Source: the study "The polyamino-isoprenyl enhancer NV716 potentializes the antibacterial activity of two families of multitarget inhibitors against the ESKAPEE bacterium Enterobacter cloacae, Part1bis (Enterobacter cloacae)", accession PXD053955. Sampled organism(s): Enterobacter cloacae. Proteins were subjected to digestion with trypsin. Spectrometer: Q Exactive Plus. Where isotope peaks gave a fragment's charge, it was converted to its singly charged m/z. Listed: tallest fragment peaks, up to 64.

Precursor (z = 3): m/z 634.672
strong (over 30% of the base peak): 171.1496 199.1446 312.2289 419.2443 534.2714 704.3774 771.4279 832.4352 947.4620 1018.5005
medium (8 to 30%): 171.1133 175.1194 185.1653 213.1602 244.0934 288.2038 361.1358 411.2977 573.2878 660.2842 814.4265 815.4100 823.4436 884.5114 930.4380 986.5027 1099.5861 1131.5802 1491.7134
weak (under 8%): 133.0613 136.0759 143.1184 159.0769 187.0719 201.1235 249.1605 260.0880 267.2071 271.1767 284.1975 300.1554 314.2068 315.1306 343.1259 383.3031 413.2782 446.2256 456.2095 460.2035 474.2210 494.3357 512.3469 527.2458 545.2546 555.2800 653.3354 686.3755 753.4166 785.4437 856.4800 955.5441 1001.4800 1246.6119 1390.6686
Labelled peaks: 175.1194 [y1 +R], 288.2038 [y2 +L], 419.2443 [y3 +M], 534.2714 [y4 +D], 704.3774 [y6 +AV], 832.4352 [y7 +Q], 947.4620 [y8 +D], 1018.5005 [y9 +A], 1131.5802 [y10 +L], 1246.6119 [y11 +D], 1390.6686 [y13 +GS], 1491.7134 [y14 +T], 199.1446 [b2 +VV], 312.2289 [b3 +L], 411.2977 [b4 +V], 512.3469 [b5 +T], 771.4279 [b8 +GSD], 884.5114 [b9 +L], 955.5441 [b10 +A], 271.1767 [y2-NH3], 814.4265 [y7-H2O], 815.4100 [y7-NH3], 930.4380 [y8-NH3], 1001.4800 [y9-NH3], 494.3357 [b5-H2O], 753.4166 [b8-H2O], 171.1496 [a2], 383.3031 [a4], 143.1184 [internal AV-CO], 159.0769 [internal TG], 171.1133 [internal AV], 185.1653 [internal VL-CO], 187.0719 [internal AD], 201.1235 [internal VT], 213.1602 [internal VL], 244.0934 [internal DQ], 260.0880 [internal GSD], 300.1554 [internal DLA], 314.2068 [internal LVT], 315.1306 [internal ADQ], 361.1358 [internal TGSD], 413.2782 [internal VLVT]
Proposed peptide: VVLVTGSDLADQAVDMLR
Assignment confidence: 99%
Close rivals: -
Monoisotopic mass: 1900.9928 Da; Intensity explained: 84%; Backbone bonds with an ion: 14 of 17; Precursor neutral mass: 1900.994 Da; Residues the ladder does not order: G6-S7, A13-V14